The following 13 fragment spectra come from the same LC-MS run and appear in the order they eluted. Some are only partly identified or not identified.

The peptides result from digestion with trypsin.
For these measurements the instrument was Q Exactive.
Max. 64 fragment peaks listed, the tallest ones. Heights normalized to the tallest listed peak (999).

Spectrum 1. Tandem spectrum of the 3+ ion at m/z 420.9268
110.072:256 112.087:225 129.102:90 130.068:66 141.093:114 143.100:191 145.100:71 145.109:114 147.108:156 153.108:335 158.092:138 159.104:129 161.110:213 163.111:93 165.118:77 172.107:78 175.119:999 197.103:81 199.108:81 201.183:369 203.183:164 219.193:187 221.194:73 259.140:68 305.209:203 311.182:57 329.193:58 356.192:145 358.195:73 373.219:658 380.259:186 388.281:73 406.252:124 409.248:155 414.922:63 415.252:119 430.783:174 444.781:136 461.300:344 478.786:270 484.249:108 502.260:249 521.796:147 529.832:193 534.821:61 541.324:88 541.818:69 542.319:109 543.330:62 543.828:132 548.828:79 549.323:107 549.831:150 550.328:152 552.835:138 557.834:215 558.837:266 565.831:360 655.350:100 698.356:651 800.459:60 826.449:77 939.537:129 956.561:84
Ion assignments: y1 +R = 175.119, y3 +PT = 373.219, y4 +E = 502.260, y6++ +GR = 358.195, b4++ = 380.259, b5++ +E = 444.781, b7++ +PT = 543.828, y1-NH3 = 158.092, y2-NH3 = 259.140, y3-NH3 = 356.192, y4-H2O = 484.249, y6-NH3 = 698.356, y7-NH3++ = 565.831, b7-H2O++ = 534.821, precursor-H2O+++ = 414.922, precursor-NH3+++ = 415.252, immonium R-NH3 = 112.087, intact tag = 305.209
Likeliest peptide: LK[+304.2054]GREPTR (confidence 0.95)
Chemical formula: C47[13C]7H97N18[15N]O15 | Matched intensity: 42% | Measured neutral mass: 1259.759 Da

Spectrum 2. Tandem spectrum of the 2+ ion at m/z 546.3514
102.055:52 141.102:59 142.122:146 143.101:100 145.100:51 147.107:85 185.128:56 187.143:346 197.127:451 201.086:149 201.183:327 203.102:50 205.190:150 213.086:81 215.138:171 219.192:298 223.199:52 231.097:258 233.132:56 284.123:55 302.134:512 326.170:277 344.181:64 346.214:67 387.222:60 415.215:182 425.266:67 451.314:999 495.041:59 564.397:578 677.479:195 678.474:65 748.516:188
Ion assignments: y1 +K[+304.2054] = 451.314, y2 +L = 564.397, y3 +L = 677.479, y4 +A = 748.516, b2 +IT = 215.138, b3 +E = 344.181, b4 +A = 415.215, b2-H2O = 197.127, b3-H2O = 326.170, a2 = 187.143, a4 = 387.222, internal-AL = 185.128, internal-EA = 201.086, internal-TE-CO = 203.102, internal-TE-H2O = 213.086, internal-TE = 231.097, internal-TEA-H2O = 284.123, internal-TEA = 302.134, immonium E = 102.055
Likeliest peptide: ITEALLK[+304.2054] (confidence 0.50) or ITEALIK[+304.2054] (confidence 0.50)
Measured neutral mass: 1090.688 Da

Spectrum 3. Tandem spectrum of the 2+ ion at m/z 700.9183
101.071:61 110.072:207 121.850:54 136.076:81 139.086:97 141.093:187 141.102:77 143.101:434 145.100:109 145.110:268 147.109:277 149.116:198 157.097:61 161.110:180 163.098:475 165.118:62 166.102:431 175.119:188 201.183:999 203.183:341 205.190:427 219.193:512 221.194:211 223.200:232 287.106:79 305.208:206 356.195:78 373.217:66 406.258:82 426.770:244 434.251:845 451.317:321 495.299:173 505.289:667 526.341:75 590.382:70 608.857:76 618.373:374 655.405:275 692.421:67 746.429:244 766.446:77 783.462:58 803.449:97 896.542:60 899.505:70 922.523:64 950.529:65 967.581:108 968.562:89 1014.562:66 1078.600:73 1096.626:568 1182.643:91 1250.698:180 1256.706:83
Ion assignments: -
Likeliest peptide: not identified
Measured neutral mass: 1399.822 Da

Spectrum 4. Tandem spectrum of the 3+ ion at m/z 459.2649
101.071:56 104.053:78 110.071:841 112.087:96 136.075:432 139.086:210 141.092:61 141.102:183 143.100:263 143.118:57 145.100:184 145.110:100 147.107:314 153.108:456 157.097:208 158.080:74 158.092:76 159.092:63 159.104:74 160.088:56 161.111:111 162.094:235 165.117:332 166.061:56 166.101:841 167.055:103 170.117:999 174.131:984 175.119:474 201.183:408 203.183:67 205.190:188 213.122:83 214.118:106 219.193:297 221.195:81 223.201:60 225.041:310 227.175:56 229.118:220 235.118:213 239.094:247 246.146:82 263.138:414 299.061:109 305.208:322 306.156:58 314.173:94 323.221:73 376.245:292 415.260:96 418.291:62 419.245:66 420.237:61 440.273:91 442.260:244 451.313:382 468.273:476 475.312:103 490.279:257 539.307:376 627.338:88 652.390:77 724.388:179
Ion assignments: y1 +R = 175.119, y2 +M = 306.156, y3 +I = 419.245, y4 +A = 490.279, y5 +H = 627.338, y5++ = 314.173, y6 +P = 724.388, b1 +[+304.2054]-Y = 468.273, b2 +A = 539.307, b3 +L = 652.390, y1-NH3 = 158.092, a1 = 440.273, immonium M = 104.053, immonium H = 110.071, immonium R-NH3 = 112.087, immonium Y = 136.075
Likeliest peptide: [+304.2054]-YALPHAIMR (confidence 0.99)
Chemical formula: C56[13C]7H102N17[15N]O14S | Matched intensity: 26% | Measured neutral mass: 1374.773 Da

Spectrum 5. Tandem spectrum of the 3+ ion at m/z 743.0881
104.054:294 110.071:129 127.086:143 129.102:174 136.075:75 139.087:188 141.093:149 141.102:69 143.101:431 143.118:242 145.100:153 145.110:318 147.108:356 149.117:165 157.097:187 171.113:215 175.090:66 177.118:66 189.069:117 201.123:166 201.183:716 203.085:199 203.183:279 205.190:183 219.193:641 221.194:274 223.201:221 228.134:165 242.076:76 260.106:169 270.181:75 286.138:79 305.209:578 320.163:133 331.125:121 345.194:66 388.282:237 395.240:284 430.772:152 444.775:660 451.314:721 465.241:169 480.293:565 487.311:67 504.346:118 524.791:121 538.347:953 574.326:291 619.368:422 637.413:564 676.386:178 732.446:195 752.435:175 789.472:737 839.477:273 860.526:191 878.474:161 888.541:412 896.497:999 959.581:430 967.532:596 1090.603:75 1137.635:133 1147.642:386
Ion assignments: y1 +K[+304.2054] = 451.314, y2 +S = 538.347, y3 +V = 637.413, y4 +D = 752.435, y5 +S = 839.477, y6 +G = 896.497, y7 +A = 967.532, y9 +GI = 1137.635, b2 +K[+304.2054]A = 504.346, b3 +D = 619.368, b4 +I = 732.446, b5 +G = 789.472, b5++ = 395.240, b6 +V = 888.541, b6++ = 444.775, b7 +A = 959.581, b7++ = 480.293, b8 +M = 1090.603, b9 +G = 1147.642, b9++ = 574.326, y6-H2O = 878.474, b2-NH3 = 487.311, internal-GV-CO = 129.102, internal-IG-CO = 143.118, internal-GV = 157.097, internal-IG = 171.113, internal-AM-CO = 175.090, internal-MG = 189.069, internal-AM = 203.085, internal-GVA = 228.134, internal-AMG = 260.106, internal-IGV = 270.181, internal-DIG = 286.138, internal-AGSD = 331.125, immonium M = 104.054, intact tag = 305.209
Likeliest peptide: K[+304.2054]ADIGVAMGIAGSDVSK[+304.2054] (confidence 0.95)
Chemical formula: C82[13C]14H167N25[15N]2O30S | Matched intensity: 66% | Measured neutral mass: 2226.242 Da

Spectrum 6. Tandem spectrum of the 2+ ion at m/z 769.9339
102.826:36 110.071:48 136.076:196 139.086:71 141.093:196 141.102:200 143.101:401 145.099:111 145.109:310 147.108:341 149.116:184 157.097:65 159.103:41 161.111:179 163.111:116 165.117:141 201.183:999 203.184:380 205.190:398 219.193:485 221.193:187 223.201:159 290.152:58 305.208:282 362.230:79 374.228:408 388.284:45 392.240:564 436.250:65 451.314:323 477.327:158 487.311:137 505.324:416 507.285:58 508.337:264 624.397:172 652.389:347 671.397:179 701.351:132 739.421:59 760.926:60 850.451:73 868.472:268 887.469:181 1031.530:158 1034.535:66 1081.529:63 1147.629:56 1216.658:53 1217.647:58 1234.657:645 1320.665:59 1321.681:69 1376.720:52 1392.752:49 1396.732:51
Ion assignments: y1 +K[+304.2054] = 451.314, y2 +G = 508.337, y3 +Y = 671.397, y5 +SQ[+0.9840] = 887.469, y6 +F = 1034.535, b2 +[+304.2054]-LS = 505.324, b3 +F = 652.389, b4 +S = 739.421, b6 +Q[+0.9840]Y = 1031.530, b2-H2O = 487.311, b5-H2O = 850.451, a2 = 477.327, a3 = 624.397, precursor-H2O++ = 760.926, immonium Y = 136.076, intact tag = 305.208
Likeliest peptide: [+304.2054]-LSFSQ[+0.9840]YGK[+304.2054] (confidence 0.55) or [+304.2054]-LFSSQ[+0.9840]YGK[+304.2054] (confidence 0.15)
Measured neutral mass: 1537.853 Da

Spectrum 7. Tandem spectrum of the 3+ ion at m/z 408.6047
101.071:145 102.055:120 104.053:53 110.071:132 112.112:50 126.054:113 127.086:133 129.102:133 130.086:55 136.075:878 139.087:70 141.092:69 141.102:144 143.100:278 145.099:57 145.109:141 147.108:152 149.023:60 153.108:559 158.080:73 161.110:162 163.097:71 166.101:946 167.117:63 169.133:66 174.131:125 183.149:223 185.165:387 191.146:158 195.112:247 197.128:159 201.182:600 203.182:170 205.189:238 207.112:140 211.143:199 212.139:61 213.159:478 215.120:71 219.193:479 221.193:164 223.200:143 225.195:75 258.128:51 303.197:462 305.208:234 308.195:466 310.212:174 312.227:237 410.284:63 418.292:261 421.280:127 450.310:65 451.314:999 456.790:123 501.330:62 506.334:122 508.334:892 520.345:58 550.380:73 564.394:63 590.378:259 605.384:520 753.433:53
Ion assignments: y1 +K[+304.2054] = 451.314, y2 +G = 508.334, y3 +P = 605.384, y3++ = 303.197, y6++ +PPL = 456.790, b2 +IV = 213.159, b3 +V = 312.227, b5 +PP = 506.334, a2 = 185.165, internal-PPL = 308.195, intact tag = 305.208
Likeliest peptide: IVVPPLPGK[+304.2054] (confidence 0.99)
Chemical formula: C52[13C]7H102N13[15N]O13 | Matched intensity: 35% | Measured neutral mass: 1222.792 Da

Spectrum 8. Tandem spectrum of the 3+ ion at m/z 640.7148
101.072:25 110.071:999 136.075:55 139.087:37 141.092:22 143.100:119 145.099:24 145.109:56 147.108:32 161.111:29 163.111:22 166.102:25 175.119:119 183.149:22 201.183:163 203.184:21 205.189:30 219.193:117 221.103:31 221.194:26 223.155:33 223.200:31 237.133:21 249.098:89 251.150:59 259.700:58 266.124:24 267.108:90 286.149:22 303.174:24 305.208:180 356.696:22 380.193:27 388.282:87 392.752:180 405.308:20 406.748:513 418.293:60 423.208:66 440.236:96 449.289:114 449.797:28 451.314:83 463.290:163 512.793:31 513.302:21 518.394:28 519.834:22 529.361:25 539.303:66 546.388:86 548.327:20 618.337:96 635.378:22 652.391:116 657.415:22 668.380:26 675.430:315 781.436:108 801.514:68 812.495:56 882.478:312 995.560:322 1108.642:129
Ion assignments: y1 +R = 175.119, y2 +Q = 303.174, y3 +H = 440.236, y4 +V = 539.303, y5 +L = 652.391, y6 +E = 781.436, y7 +T = 882.478, y8 +I = 995.560, y9 +L = 1108.642, b2 +K[+304.2054]L = 546.388, b3 +E = 675.430, b4 +H = 812.495, b4++ = 406.748, b5++ +L = 463.290, b6++ +I = 519.834, y2-NH3 = 286.149, y3-NH3 = 423.208, b2-NH3 = 529.361, b3-H2O = 657.415, a1 = 405.308, a2 = 518.394, internal-HL-CO = 223.155, internal-VH = 237.133, internal-EH-H2O = 249.098, internal-HL = 251.150, internal-HQ = 266.124, internal-EH = 267.108, internal-LEH = 380.193, immonium Q = 101.072, immonium H = 110.071
Likeliest peptide: K[+304.2054]LEHLITELVHQR (confidence 0.50) or [+304.2054]-KLEHLITELVHQR (confidence 0.50)
Measured neutral mass: 1919.123 Da

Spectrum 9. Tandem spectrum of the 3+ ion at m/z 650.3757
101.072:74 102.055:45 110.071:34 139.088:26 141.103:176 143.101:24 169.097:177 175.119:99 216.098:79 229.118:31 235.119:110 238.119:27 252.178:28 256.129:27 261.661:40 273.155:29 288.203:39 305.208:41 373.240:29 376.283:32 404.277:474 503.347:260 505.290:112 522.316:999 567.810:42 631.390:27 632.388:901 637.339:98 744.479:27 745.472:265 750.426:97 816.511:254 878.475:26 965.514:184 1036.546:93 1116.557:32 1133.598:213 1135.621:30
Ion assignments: y1 +R = 175.119, y2 +L = 288.203, y8 = 965.514, y9 +A = 1036.546, y10 +P = 1133.598, b1 +[+304.2054]-V = 404.277, b2 +V = 503.347, b3 +E = 632.388, b4 +I = 745.472, b5 +A = 816.511, y10-NH3 = 1116.557, a1 = 376.283, internal-AP-CO = 141.103, internal-AP = 169.097, internal-VE = 229.118, immonium Q = 101.072, immonium E = 102.055, immonium H = 110.071, intact tag = 305.208
Likeliest peptide: [+304.2054]-VVEIAPAAHLDP[+15.9949]QLR (confidence 0.40) or [+304.2054]-VVEIAPAAH[+15.9949]LDPQLR (confidence 0.20)
Measured neutral mass: 1948.105 Da

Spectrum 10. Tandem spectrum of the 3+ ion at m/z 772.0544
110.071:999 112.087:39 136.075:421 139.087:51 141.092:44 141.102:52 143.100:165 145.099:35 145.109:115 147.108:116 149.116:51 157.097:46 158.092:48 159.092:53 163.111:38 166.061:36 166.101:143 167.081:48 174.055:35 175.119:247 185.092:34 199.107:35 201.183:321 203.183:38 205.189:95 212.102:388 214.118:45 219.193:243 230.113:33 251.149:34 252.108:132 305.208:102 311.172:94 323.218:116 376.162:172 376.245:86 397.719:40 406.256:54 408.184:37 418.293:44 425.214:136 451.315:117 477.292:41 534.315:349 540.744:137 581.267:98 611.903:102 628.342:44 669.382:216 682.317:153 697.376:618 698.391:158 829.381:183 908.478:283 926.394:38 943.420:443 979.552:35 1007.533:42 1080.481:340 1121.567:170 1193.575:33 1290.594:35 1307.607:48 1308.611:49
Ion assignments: y1 +R = 175.119, y4 +TSW[+31.9898] = 581.267, y5 +T = 682.317, y6 +F = 829.381, y7 +N = 943.420, y8 +H = 1080.481, y8++ = 540.744, y9 +I = 1193.575, y10 +N = 1307.607, b1 +[+304.2054]-T = 406.256, b2 +A = 477.292, b3 +G = 534.315, b4 +Y = 697.376, b6 +PN = 908.478, b7 +V = 1007.533, y1-NH3 = 158.092, y2-NH3 = 376.162, y7-NH3 = 926.394, y10-NH3 = 1290.594, a4 = 669.382, a7 = 979.552, internal-PN = 212.102, internal-NV = 214.118, internal-IH = 251.149, internal-HN = 252.108, internal-PNV = 311.172, internal-PNVN = 425.214, immonium H = 110.071, immonium R-NH3 = 112.087, immonium Y = 136.075, immonium W = 159.092, intact tag = 305.208, y10 13C = 1308.611
Likeliest peptide: [+304.2054]-TAGYPNVNIHNFTTSW[+31.9898]R (confidence 0.90)
Chemical formula: C96[13C]7H152N29[15N]O31 | Matched intensity: 69% | Measured neutral mass: 2313.141 Da

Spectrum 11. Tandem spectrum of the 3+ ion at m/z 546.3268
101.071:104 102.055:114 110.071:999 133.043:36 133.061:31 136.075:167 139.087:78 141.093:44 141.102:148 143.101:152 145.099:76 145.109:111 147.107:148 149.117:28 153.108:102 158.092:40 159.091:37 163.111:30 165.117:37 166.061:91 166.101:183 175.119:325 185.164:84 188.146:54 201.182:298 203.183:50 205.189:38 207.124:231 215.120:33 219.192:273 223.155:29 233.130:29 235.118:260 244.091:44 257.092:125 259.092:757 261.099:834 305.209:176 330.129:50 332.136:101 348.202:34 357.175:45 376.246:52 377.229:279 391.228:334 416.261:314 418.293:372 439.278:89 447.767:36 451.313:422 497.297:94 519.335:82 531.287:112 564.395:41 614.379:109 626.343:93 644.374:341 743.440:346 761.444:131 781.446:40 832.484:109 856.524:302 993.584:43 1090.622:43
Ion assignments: -
Likeliest peptide: unknown
Measured neutral mass: 1635.959 Da

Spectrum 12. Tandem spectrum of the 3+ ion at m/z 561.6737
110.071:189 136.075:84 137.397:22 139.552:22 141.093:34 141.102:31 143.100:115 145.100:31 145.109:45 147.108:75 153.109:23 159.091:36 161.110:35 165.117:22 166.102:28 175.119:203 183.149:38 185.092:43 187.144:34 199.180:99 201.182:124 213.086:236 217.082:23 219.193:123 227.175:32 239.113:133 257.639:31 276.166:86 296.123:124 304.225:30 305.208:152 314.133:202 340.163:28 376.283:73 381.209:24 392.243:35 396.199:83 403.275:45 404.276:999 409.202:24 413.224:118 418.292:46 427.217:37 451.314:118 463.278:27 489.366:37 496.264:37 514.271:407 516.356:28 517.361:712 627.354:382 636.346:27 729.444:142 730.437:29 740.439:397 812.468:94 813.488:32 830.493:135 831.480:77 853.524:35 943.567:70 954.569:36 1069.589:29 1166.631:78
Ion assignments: y1 +R = 175.119, y7 = 740.439, y8 +L = 853.524, y9 +T = 954.569, y10 +D = 1069.589, y11 +P = 1166.631, b1 +[+304.2054]-V = 404.276, b2 +L = 517.361, b4 +PD = 729.444, b5 +T = 830.493, b6 +L = 943.567, b5-H2O = 812.468, a1 = 376.283, a2 = 489.366, internal-PD-CO = 185.092, internal-PD = 213.086, internal-DT = 217.082, internal-PDT-H2O = 296.123, internal-PDT = 314.133, internal-LPDT = 427.217
Likeliest peptide: [+304.2054]-VLPDTLGALPNLR (confidence 0.99)
Chemical formula: C69[13C]7H131N20[15N]O21 | Matched intensity: 53% | Measured neutral mass: 1681.999 Da

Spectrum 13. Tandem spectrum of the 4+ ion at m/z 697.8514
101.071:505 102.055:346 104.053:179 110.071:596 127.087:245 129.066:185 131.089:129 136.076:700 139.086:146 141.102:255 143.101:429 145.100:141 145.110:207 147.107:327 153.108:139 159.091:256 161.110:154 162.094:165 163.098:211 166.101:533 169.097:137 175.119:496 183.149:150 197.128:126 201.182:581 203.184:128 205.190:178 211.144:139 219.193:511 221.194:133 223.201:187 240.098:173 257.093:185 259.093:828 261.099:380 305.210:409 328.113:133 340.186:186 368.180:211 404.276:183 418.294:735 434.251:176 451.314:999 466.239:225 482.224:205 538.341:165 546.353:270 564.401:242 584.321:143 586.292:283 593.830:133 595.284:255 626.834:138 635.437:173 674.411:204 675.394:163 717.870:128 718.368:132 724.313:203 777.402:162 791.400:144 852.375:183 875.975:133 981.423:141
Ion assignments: y1 +R = 175.119, y3 +YQ = 466.239, y4 +E = 595.284, y5 +E = 724.313, y6 +Q = 852.375, y7 +E = 981.423, b1 +[+304.2054]-L = 418.294, b2 +Q = 546.353, b3 +Q = 674.411, b7++ = 593.830, b9++ +TM[+15.9949] = 717.870, b10++ +F = 791.400, immonium Q = 101.071, immonium E = 102.055, immonium M = 104.053, immonium H = 110.071, immonium Y = 136.076, intact tag = 305.210, b9++ 13C = 718.368
Likeliest peptide: [+304.2054]-LQQLFN[+0.9840]HTM[+15.9949]FILEQEEYQR (confidence 0.80) or [+304.2054]-LQQ[+0.9840]LFNHTM[+15.9949]FILEQEEYQR (confidence 0.10)
Measured neutral mass: 2787.376 Da